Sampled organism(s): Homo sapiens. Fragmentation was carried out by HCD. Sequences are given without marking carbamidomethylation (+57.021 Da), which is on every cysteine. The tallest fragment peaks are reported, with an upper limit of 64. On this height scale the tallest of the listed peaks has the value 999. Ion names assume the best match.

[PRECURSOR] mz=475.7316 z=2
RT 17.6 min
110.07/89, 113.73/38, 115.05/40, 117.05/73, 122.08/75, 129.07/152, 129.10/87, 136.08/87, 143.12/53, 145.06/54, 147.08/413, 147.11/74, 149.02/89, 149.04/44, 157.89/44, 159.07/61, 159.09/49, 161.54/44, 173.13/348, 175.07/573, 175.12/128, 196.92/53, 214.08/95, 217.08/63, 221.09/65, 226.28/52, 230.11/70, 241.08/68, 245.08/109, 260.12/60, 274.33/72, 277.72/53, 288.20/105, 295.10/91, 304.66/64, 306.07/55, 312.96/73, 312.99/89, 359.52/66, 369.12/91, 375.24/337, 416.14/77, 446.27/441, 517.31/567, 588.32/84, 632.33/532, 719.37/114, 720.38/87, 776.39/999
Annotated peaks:
y1 +R	175.12
y2 +I	288.20
y3 +S	375.24
y4 +A	446.27
y5 +A	517.31
y6 +D	632.33
y7 +S	719.37
y8 +G	776.39
b2 +SS	175.07
b3-H2O	214.08
b5-H2O	416.14
a2	147.08
int(SG)	145.06
int(AAS)	230.11
ID: SSGSDAASIR (confidence 0.99)
Molecular formula: C36H63N13O17; Protein match: Very long-chain specific acyl-CoA dehydrogenase, mitochondrial (ACADVL, P49748); Order taken from the database: none